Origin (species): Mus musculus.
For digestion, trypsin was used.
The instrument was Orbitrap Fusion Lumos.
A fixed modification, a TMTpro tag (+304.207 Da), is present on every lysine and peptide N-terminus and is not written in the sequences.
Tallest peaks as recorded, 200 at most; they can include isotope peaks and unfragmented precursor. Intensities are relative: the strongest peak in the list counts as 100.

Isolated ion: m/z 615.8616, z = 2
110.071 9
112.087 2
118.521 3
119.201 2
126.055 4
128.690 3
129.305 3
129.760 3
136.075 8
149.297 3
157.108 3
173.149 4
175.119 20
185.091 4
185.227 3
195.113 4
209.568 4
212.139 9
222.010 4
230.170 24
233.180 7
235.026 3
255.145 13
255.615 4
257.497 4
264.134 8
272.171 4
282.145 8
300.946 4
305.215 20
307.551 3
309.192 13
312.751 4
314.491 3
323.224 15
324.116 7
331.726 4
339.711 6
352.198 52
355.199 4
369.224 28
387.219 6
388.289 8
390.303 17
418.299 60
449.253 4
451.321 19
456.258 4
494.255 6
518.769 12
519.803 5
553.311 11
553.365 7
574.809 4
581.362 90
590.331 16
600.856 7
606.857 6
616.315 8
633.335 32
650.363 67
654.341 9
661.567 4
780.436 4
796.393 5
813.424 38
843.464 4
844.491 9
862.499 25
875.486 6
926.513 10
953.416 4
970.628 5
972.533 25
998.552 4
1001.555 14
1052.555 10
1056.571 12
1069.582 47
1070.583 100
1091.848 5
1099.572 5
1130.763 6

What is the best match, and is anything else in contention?
  LYPPSPPR, near certain

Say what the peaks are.
  581.362 b2
  650.363 y6
  418.299 b1
  352.198 y3-17
  813.424 y7
  633.335 y6-17
  369.224 y3
  862.499 b5
  305.215 whole tag
  175.119 y1
  390.303 a1
  255.145 y2-17
  553.311 y5
  844.491 b5-18
  264.134 internal-PPS-18
  136.075 immonium Y
  282.145 internal-PPS
  553.365 a2
  606.857 prec-18^2
  796.393 y7-17
  195.113 internal-PP
  456.258 y4
  272.171 y2
  185.091 internal-PS
  157.108 y1-18
  112.087 immonium R-17

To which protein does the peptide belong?
Titin (Ttn, A2ASS6), residues 15870 to 15877.

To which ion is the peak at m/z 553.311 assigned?
At m/z 553.311: y5, corresponding to the last 5 residues (PSPPR), charge 1+.